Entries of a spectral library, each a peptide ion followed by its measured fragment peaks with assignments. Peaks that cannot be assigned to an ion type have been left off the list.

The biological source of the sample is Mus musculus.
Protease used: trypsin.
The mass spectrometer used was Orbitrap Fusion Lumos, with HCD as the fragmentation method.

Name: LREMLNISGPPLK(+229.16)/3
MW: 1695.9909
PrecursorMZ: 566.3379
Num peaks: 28
155.081 5 GP internal
230.170 15 intact tag
253.166 5 b(2)-NH3+
293.710 20 y(3)++
342.236 25 y(4)++
376.276 45 y(1)+
382.209 7 b(3)-NH3+
399.236 3 b(3)+
489.360 29 y(2)+
513.250 3 b(4)-NH3+
530.276 9 b(4)+
586.413 100 y(3)+
615.365 7 a(5)+
643.360 15 b(5)+
683.466 25 y(4)+
729.408 11 a(6)+
740.377 4 b(6)-NH3+
740.487 17 y(5)+
757.403 70 b(6)+
827.519 11 y(6)+
842.491 19 a(7)+
870.486 4 b(7)+
929.523 12 a(8)+
939.508 4 b(8)-H2O+
957.519 5 b(8)+
986.545 31 a(9)+
996.527 3 b(9)-H2O+
1014.540 31 b(9)+
Match probability: 0.99

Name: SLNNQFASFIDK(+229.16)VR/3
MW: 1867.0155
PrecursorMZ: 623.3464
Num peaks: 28
120.081 15 immonium F
173.128 100 a(2)+
175.119 17 y(1)+
201.123 18 b(2)+
229.093 12 NN internal
230.170 14 intact tag
243.109 8 NQ internal
316.227 43 y(3)++
357.152 9 NNQ internal
503.817 14 y(6)++
547.333 45 y(7)++
582.851 85 y(8)++
614.419 8 y(3)-NH3+
631.446 20 y(3)+
656.385 92 y(9)++
711.902 29 y(10)-NH3++
720.414 22 y(10)++
729.446 14 y(4)-NH3+
746.473 13 y(4)+
777.436 19 y(11)++
825.944 20 y(12)-NH3++
834.457 16 y(12)++
859.556 14 y(5)+
1006.625 14 y(6)+
1076.631 10 y(7)-NH3+
1093.657 35 y(7)+
1164.694 36 y(8)+
1311.763 21 y(9)+
Match probability: 0.99

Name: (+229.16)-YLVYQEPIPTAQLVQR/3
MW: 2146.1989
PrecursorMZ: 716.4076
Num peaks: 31
136.075 28 immonium Y
171.112 6 PT-CO internal
175.119 9 y(1)+
181.097 12 PT-H2O internal
199.107 6 PT internal
230.170 15 intact tag
258.108 6 QE internal
292.129 11 YQ internal
365.238 4 a(1)+
393.233 21 b(1)+
398.203 10 PTAQ internal
402.246 5 y(3)+
456.767 6 y(8)++
478.323 7 a(2)+
506.318 45 b(2)+
511.287 9 PTAQL internal
515.330 8 y(4)+
577.391 8 a(3)+
605.386 93 b(3)+
643.389 8 y(5)+
714.426 21 y(6)+
740.455 5 a(4)+
768.449 41 b(4)+
815.473 21 y(7)+
868.509 8 a(5)+
896.507 31 b(5)+
912.526 100 y(8)+
997.555 8 a(6)+
1025.550 36 b(6)+
1122.664 21 y(10)+
1123.666 24 y(10)+ M+1
Match probability: 0.99

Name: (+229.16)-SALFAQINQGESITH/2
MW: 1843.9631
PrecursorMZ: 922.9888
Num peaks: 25
120.081 8 immonium F
156.077 53 y(1)+
230.170 32 intact tag
239.114 18 y(2)-H2O+
243.109 8 NQ internal
257.124 32 y(2)+
317.202 13 b(1)+
360.245 8 a(2)+
370.208 5 y(3)+
388.239 22 b(2)+
457.241 5 y(4)+
473.328 9 a(3)+
501.323 51 b(3)+
620.397 11 a(4)+
643.303 5 y(6)+
648.391 58 b(4)+
691.433 6 a(5)+
719.428 50 b(5)+
819.491 12 a(6)+
847.486 100 b(6)+
960.570 36 b(7)+
1074.612 22 b(8)+
1202.669 7 b(9)+
1388.736 9 b(11)+
1475.765 10 b(12)+
Match probability: 0.99

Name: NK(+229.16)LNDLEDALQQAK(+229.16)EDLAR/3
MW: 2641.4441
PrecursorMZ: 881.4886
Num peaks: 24
175.119 43 y(1)+
230.170 83 intact tag
359.240 100 y(3)+
472.308 67 b(2)+
474.267 23 y(4)+
585.392 24 b(3)+
699.435 25 b(4)+
736.425 48 y(11)++
736.927 54 y(11)++ M+1
814.462 99 b(5)+
875.820 24 precursor-NH3+++
915.002 20 y(14)++
915.503 44 y(14)++ M+1
927.545 16 b(6)+
1031.605 24 y(7)+
1056.589 17 b(7)+
1159.663 26 y(8)+
1171.614 61 b(8)+
1242.657 33 b(9)+
1270.699 20 y(9)-NH3+
1287.719 41 y(9)+
1355.735 17 b(10)+
1471.839 18 y(11)+
1472.844 21 y(11)+ M+1
Match probability: 0.99